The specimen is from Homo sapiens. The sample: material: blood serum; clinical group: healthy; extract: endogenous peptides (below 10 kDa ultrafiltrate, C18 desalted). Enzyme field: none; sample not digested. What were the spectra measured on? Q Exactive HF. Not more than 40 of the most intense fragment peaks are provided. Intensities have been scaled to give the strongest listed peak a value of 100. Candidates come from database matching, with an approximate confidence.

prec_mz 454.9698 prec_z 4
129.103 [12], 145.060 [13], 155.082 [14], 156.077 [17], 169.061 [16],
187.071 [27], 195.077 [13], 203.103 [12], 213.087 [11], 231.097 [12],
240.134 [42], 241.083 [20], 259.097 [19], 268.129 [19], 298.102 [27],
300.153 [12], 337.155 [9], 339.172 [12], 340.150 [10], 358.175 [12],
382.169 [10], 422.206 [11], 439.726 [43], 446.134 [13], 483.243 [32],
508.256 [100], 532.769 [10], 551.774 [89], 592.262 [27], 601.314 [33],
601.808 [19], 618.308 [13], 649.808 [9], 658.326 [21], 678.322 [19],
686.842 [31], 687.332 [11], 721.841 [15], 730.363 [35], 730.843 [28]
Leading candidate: EEVSGNVSPGTRREYH
Assignment confidence: near certain, 99%
Mods: none
Calculated mass: 1815.8500 Da
Error: +0.1 ppm
Share of listed intensity explained: 55%
Bonds covered: 8 of 15
Protein: Fibrinogen alpha chain (FGA, P02671)
Organism: Homo sapiens
Interpreted peaks: {"SG internal": 145.060, "PG internal": 155.082, "y1": 156.077, "a2": 231.097, "b2-H2O": 241.083, "b2": 259.097, "y8+++": 339.172, "b3-H2O": 340.150, "VSGN internal": 358.175, "y6-H2O++": 422.206, "y8++": 508.256, "y9++": 551.774, "y10++": 601.314, "y11-NH3++": 649.808, "y11++": 658.326, "y12-NH3++": 678.322, "y12++": 686.842, "y13-NH3++": 721.841, "y13++": 730.363}